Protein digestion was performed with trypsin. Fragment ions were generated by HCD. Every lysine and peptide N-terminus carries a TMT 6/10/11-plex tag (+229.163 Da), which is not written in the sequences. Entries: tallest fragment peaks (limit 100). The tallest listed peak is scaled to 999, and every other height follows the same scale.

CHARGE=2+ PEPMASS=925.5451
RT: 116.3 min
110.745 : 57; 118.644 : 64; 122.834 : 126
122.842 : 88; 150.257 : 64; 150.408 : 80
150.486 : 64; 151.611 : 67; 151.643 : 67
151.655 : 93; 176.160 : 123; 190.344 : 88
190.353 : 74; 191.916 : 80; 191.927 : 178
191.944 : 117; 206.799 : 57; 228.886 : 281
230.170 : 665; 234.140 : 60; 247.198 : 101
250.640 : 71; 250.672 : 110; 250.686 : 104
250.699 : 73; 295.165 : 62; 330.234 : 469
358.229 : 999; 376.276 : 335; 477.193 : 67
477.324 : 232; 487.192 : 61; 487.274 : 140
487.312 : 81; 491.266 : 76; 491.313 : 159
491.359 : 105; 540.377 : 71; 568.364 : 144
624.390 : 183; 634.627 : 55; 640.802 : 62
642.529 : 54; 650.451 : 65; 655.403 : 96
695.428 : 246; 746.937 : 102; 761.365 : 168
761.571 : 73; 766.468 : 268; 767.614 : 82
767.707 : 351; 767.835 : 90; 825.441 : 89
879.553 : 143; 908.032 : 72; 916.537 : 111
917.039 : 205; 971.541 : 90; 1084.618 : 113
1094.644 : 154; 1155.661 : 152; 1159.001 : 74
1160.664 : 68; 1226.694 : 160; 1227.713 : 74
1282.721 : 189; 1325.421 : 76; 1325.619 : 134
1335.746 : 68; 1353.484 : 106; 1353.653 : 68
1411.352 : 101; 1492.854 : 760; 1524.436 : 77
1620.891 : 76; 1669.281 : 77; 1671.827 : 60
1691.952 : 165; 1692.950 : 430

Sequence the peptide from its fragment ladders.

The precursor at m/z 925.5451, charge 2+, has a neutral mass of 1849.076 Da.

Take water plus a proton (19.018) as the start and read the y series from the C-terminus:
y1 376.276: +357.258 = K(+229.16)
y2 477.324: +101.048 = T
y3 624.390: +147.066 = F
y4 695.428: +71.038 = A
y5 766.468: +71.040 = A
y6 879.553: +113.085 = L/I
y8 1094.644: +215.091 = maybe N + T, or Q + S; order not shown
y10 1282.721: +188.077 = maybe G + M, or S + T; order not shown
y12 1492.854: +210.133 = maybe L/I + P; order not shown
Last y ion to MH+: 357.23 = Q with the terminal +229.16

b series read N-terminus first; origin at a proton (1.007):
b1 358.229: +357.222 = Q with the terminal +229.16
b3 568.364: +210.135 = maybe L/I + P; order not shown
b4 655.403: +87.039 = S
b? 971.541: +316.138 = an open gap
b? 1084.618: +113.077 = L/I
b? 1155.661: +71.043 = A
b? 1226.694: +71.033 = A
From the last b ion to the whole peptide (MH+ - H2O): 605.38 = an open gap

From b 655.403, y 1094.644 and the neutral mass: 101.04 = T

So far the sequence reads Q[210.135 Da]ST[215.091 Da]LAAFTK, with masses in place of the unread parts. Mass does not tell L from I, so L stands for either.

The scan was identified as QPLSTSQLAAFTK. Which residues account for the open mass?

210.135 Da is PL, whose residues add up to 210.137.
215.091 Da is SQ, whose residues add up to 215.091.
Calculated mass 1849.071 Da; observed 1849.076 Da.

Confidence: firm
Identified fragments:
376.28	y1
477.32	y2
624.39	y3
695.43	y4
766.47	y5
879.55	y6
1094.64	y8
1282.72	y10
1492.85	y12
746.94	y12^2
358.23	b1
568.36	b3
655.40	b4
971.54	b7
1084.62	b8
1155.66	b9
1226.69	b10
330.23	a1
540.38	a3
916.54	p-H2O^2
917.04	p-NH3^2
230.17	cleaved tag